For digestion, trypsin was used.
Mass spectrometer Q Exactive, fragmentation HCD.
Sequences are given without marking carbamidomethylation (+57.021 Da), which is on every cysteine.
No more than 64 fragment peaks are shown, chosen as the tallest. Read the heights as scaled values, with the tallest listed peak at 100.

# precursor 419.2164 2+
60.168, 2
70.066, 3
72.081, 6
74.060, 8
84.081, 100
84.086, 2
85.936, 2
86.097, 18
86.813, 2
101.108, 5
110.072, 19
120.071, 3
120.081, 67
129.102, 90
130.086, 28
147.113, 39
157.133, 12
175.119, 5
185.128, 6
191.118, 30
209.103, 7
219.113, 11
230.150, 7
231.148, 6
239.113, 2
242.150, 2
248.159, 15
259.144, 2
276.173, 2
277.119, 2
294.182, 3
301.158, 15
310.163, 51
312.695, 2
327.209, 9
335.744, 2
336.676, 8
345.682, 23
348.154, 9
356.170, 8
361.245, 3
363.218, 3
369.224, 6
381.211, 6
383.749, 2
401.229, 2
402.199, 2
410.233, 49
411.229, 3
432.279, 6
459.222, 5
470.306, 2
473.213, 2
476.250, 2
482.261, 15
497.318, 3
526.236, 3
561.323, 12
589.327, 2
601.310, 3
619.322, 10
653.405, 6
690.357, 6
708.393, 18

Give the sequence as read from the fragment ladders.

Precursor: m/z 419.2164; charge: 2+; neutral mass: 836.418 Da.

Beginning at water plus a proton (19.018), read the y ions from the C-terminus:
y1 147.113: +128.095 = K
y2 294.182: +147.069 = F
y3 381.211: +87.029 = S
y4 482.261: +101.050 = T
y5 619.322: +137.061 = H
y6 690.357: +71.035 = A
Final y -> MH+: 147.07 = F

b ladder (N-terminus first), start = proton (1.007):
b2 219.113: +218.106 = possibly A + F (order not shown)
b3 356.170: +137.057 = H

The sequence assigned to this spectrum is FAHTSFK, and its computed mass is 836.418 Da.

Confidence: high
Peak labels: T immonium = 74.060 | K-NH3 immonium = 84.081 | K immonium = 101.108 | H immonium = 110.072 | F immonium = 120.081 | y(1)-H2O = 129.102 | y(1)-NH3 = 130.086 | y(1) = 147.113 | a(2) = 191.118 | int AH = 209.103 | b(2) = 219.113 | int HT = 239.113 | y(2) = 294.182 | y(5)-H2O²⁺ = 301.158 | y(5)²⁺ = 310.163 | y(6)-H2O²⁺ = 336.676 | y(6)²⁺ = 345.682 | b(3) = 356.170 | y(3) = 381.211 | int HTSF = 473.213 | y(4) = 482.261 | b(5)-H2O = 526.236 | y(5)-H2O = 601.310 | y(5) = 619.322 | y(6) = 690.357
Probably co-isolated: KFEAITK [z=2] - y(2) = 248.159 | b(2) = 276.173 | y(3) = 361.245 | y(4) = 432.279 | b(4) = 476.250 | y(5) = 561.323 | y(6) = 708.393